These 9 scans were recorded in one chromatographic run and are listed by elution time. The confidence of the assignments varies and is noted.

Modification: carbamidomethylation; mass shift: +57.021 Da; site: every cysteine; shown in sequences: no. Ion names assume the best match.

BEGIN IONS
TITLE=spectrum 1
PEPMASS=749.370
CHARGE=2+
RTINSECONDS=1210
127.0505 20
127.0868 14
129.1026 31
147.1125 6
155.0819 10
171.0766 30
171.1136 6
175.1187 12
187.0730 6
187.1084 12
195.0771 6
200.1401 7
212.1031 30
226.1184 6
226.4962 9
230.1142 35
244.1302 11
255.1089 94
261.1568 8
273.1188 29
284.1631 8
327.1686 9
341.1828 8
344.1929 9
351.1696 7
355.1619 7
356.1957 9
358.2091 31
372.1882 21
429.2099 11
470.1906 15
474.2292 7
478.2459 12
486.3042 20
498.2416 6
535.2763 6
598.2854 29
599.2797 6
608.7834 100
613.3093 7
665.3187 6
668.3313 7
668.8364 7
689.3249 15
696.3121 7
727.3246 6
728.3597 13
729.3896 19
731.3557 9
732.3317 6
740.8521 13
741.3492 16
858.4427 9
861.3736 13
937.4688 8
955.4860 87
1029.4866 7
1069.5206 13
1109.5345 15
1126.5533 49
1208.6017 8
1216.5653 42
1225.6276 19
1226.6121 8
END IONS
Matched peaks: 255.11 b2-H2O | 955.49 y9 | 1126.55 y11 | 129.10 y1-H2O | 358.21 y3 | 212.10 internal-NP | 273.12 b2 | 598.29 internal-PEGADK | 372.19 b3 | 486.30 y4 | 1225.63 y12 | 729.39 y7 | 741.35 prec-NH3++ 13C | 1109.53 y11-NH3 | 470.19 internal-PEGAD | 1069.52 y10 | 740.85 prec-NH3++ | 478.25 y9++ | 244.13 y2-NH3 | 429.21 b4 | 344.19 a3 | 356.20 y7-H2O++ | 858.44 y8 | 1208.60 y12-NH3 | 261.16 y2 | 937.47 y9-H2O | 341.18 y3-NH3 | 668.84 y13-NH3++ | 355.16 b3-NH3 | 668.33 y13-H2O++ | 613.31 y12++ | 147.11 y1 | 187.07 internal-EG | 535.28 y10++
Proposed sequence: [Carbamyl]-TQVGNPEGADKPNK
P(correct): 90%
Other possibilities: none

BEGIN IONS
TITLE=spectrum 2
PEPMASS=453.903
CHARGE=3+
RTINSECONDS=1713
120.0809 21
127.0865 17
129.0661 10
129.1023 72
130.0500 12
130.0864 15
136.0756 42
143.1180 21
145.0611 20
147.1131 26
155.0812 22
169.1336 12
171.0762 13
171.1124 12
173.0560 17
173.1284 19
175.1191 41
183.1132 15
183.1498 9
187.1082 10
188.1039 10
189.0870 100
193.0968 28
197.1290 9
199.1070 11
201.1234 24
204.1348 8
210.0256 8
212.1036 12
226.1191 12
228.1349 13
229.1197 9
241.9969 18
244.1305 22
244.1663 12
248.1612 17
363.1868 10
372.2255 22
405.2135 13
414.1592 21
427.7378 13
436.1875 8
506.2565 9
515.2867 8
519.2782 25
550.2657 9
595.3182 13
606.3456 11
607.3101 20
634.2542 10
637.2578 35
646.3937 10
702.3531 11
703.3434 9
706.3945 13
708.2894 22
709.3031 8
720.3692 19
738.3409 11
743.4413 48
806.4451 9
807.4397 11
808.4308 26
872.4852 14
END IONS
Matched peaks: 743.44 y6 | 175.12 y1 | 372.23 y6++ | 145.06 a2 | 173.06 b2 | 872.49 y7 | 427.74 y7-H2O++ | 646.39 y5
Proposed sequence: DGSGAVEPTELKR isolated at M+1
P(correct): 80%
Other possibilities: something else (prob. 20%)

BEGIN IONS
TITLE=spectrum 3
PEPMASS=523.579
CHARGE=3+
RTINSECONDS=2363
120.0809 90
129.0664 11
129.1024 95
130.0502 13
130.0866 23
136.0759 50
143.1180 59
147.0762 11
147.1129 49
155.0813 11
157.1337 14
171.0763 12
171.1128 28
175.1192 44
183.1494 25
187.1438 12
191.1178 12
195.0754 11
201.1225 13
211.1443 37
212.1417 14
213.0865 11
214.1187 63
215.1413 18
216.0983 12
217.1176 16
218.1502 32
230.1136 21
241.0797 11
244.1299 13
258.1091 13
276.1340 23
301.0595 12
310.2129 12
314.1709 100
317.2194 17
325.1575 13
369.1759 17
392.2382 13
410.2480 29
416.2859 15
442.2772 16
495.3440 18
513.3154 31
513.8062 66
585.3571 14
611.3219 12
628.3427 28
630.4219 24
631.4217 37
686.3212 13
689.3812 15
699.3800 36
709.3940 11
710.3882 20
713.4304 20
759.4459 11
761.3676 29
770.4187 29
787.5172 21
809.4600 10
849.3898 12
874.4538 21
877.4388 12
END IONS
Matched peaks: 136.08 imm(Y) | 175.12 y1 | 686.32 y6 | 849.39 y7 | 216.10 a2
Proposed sequence: NEQYLAYTTHDGR isolated at M+1
P(correct): 35%
Other possibilities: something else (prob. 65%)

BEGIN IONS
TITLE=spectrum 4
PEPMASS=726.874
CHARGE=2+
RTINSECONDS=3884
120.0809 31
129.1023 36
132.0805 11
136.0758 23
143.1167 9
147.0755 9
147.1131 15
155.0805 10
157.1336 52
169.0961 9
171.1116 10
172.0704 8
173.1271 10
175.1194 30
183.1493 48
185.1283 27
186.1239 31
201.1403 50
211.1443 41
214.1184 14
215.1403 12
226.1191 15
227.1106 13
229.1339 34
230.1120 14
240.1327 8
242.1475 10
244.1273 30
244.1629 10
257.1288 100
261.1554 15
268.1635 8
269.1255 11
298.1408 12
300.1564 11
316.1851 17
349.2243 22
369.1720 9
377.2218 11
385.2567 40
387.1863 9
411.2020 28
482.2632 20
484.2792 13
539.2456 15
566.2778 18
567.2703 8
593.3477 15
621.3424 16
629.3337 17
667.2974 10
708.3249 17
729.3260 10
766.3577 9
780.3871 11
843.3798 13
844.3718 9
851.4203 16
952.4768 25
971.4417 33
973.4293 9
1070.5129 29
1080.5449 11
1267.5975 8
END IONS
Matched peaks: 157.13 a2 | 129.10 y1-H2O | 244.13 y2-NH3 | 185.13 b2 | 952.48 y8 | 136.08 imm(Y) | 482.26 b5-H2O | 851.42 y7 | 147.11 y1 | 261.16 y2 | 539.25 y4 | 780.39 y6 | 300.16 b3 | 667.30 y5 | 387.19 b4 | 369.17 b4-H2O | 1267.60 y11
Proposed sequence: ALDSLTALQYDNK isolated at M+1
P(correct): 99%
Other possibilities: none

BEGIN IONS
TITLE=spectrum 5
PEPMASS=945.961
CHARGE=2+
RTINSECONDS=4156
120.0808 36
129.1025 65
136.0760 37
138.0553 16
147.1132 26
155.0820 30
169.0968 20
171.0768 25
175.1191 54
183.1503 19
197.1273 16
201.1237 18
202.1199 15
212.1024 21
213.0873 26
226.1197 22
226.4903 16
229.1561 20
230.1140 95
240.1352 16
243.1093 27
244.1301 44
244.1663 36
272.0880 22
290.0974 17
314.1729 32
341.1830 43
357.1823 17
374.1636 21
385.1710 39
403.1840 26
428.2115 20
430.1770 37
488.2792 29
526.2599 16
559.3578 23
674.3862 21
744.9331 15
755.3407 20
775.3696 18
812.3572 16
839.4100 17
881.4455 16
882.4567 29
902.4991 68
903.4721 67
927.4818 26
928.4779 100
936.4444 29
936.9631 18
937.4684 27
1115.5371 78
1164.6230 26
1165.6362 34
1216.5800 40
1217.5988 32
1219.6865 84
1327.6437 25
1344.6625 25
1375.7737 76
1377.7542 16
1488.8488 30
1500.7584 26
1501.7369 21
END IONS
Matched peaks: 1115.54 y9 | 903.47 y7 | 175.12 y1 | 136.08 imm(Y) | 430.18 b4-NH3 | 120.08 imm(F) | 936.44 prec-H2O++ | 243.11 b2 | 1500.76 y13 | 775.37 b7 | 526.26 y4
Proposed sequence: QNFGIQSPDTYIYTSR isolated at M+1
P(correct): 50%
Other possibilities: something else (prob. 50%)

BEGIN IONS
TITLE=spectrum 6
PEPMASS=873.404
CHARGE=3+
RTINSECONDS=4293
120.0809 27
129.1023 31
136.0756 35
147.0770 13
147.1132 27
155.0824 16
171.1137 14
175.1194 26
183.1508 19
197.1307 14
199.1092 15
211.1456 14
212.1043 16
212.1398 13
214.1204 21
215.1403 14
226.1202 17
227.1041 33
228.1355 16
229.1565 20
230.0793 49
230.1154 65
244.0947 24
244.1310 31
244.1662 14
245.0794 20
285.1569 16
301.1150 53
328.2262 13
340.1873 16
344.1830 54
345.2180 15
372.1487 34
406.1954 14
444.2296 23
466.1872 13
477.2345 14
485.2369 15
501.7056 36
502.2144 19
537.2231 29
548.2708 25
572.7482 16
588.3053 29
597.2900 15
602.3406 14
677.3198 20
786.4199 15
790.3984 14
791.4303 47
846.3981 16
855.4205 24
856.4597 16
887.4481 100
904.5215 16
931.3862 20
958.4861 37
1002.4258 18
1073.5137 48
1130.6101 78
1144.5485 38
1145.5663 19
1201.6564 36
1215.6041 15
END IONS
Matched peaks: 887.45 y9 | 230.12 y5-H2O++ | 1073.51 y11 | 1144.55 y12 | 958.49 y10 | 129.10 y1-H2O | 147.11 y1 | 548.27 y6 | 244.09 internal-ADG | 444.23 y9++ | 245.08 b2 | 677.32 y7 | 340.19 internal-PLE | 597.29 internal-PLEAAD | 1215.60 y13 | 477.23 y5 | 406.20 y4 | 790.40 y8
Proposed sequence: EN[Deamidated]AALDMVTVNENAADAPLEAADGSK isolated at M+1
P(correct): 40%
Other possibilities: ENAALDMVTVN[Deamidated]ENAADAPLEAADGSK isolated at M+1 (prob. 30%); ENAALDMVTVNEN[Deamidated]AADAPLEAADGSK isolated at M+1 (prob. 20%)

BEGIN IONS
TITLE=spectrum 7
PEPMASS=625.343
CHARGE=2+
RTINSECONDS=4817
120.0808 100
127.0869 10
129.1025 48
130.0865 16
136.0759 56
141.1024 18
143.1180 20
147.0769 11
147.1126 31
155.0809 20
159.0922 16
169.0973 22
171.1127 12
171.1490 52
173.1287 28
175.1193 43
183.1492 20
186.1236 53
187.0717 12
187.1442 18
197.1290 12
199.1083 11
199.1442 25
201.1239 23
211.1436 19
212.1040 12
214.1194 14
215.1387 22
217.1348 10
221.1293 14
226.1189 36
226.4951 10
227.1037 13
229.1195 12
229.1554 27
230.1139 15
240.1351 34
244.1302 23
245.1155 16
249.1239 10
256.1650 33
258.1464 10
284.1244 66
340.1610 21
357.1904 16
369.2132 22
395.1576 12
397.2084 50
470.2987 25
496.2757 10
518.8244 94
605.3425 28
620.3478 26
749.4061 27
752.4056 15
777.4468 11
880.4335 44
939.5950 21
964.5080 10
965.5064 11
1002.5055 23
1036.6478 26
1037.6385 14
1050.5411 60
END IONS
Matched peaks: 120.08 imm(F) | 1050.54 y9 | 171.15 a2 | 880.43 y7 | 175.12 y1 | 256.17 b3 | 620.35 y5 | 199.14 b2
Proposed sequence: VVGIMEGFIQR isolated at M+1
P(correct): 99%
Other possibilities: none

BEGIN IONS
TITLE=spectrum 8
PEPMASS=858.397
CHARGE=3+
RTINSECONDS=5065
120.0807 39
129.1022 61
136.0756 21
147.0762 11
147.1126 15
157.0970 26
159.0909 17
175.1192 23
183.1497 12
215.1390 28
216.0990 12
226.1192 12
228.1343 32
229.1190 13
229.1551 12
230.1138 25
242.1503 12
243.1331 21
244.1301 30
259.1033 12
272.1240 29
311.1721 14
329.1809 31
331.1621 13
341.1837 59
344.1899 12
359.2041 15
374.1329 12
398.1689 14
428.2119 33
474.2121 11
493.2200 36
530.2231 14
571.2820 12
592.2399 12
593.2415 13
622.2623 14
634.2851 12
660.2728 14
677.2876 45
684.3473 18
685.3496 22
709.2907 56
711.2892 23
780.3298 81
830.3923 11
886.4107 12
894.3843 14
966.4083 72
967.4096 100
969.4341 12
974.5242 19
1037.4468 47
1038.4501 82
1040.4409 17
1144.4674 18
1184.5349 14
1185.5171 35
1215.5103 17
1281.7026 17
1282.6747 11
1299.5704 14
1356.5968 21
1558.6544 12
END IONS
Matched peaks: 129.10 y1-H2O | 120.08 imm(F) | 228.13 b2 | 329.18 b3 | 136.08 imm(Y) | 1144.47 y10 | 1215.51 y11 | 147.11 y1 | 311.17 b3-H2O | 894.38 y8
Proposed sequence: LNTLMGQTQQELASYGDM[Oxidation]HFSGK isolated at M+1
P(correct): 35%
Other possibilities: LNTLMGQTQQ[Deamidated]ELASYGDM[Oxidation]HFSGK (prob. 20%); LNTLMGQTQ[Deamidated]QELASYGDM[Oxidation]HFSGK (prob. 15%); LNTLMGQ[Deamidated]TQQELASYGDM[Oxidation]HFSGK (prob. 15%); something else (prob. 15%)

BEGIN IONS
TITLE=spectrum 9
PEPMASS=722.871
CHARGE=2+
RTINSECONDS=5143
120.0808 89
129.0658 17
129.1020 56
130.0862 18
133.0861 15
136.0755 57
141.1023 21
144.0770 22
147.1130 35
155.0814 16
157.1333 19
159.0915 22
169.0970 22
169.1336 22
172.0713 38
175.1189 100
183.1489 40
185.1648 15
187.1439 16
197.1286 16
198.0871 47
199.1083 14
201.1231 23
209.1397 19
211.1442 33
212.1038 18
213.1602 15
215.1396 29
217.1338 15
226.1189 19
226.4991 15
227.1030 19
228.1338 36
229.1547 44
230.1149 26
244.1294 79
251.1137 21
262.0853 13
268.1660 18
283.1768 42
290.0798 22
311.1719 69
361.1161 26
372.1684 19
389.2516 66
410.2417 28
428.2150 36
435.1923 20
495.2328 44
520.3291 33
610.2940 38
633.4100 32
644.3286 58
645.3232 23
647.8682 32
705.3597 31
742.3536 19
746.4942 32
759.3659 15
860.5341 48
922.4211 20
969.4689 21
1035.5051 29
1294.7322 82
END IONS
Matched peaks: 311.17 b3 | 644.33 y6 | 136.08 imm(Y) | 129.10 y1-H2O | 198.09 b2 | 283.18 a3 | 147.11 y1 | 1035.51 y9 | 410.24 b4 | 922.42 y8 | 130.09 y1-NH3 | 759.37 y7
Proposed sequence: [Carbamyl]-GPLVIYDPEVDGK
P(correct): 85%
Other possibilities: something else (prob. 15%)

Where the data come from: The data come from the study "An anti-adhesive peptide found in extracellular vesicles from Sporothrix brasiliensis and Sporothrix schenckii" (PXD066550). Origin (species): Sporothrix sp. The digest was prepared with trypsin. MS2 spectra: HCD, acquired on Orbitrap Exploris 480.